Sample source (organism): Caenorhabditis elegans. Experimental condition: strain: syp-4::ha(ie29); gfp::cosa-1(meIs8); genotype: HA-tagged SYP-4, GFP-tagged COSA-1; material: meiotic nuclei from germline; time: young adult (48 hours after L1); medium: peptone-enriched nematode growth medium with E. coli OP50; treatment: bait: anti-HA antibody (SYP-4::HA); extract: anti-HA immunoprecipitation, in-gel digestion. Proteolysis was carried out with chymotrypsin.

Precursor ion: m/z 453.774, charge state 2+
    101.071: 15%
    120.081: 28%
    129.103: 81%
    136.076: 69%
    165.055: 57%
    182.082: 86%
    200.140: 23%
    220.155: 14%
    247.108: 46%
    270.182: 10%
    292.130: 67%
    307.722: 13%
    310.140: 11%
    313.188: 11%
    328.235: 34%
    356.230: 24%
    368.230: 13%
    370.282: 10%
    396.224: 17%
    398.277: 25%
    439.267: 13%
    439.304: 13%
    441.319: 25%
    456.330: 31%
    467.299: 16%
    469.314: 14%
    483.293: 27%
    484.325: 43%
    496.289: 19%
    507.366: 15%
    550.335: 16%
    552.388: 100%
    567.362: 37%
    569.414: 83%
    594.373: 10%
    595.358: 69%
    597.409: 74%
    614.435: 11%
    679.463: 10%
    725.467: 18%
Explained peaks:
101.071 Imm-Q
136.076 Imm-Y
182.082 y_1
200.140 b_2
270.182 internal GVL
292.130 y_2-H2O
310.140 y_2
328.235 b_3
356.230 internal AKGV
368.230 b_4-NH3
398.277 internal KGVL
456.330 a_5
467.299 b_5-NH3
484.325 b_5
569.414 a_6
597.409 b_6
725.467 b_7
Assignment: KAKGVLQY
Probability correct: 0.99
Matched intensity: 50% | Bond coverage: 5 of 7 | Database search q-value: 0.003 | Protein's organism: Caenorhabditis elegans | Neutral mass: 905.533 Da | Peptide ends: one end was not made by the enzyme | Order not shown by the fragments: K1-A2, G4-V5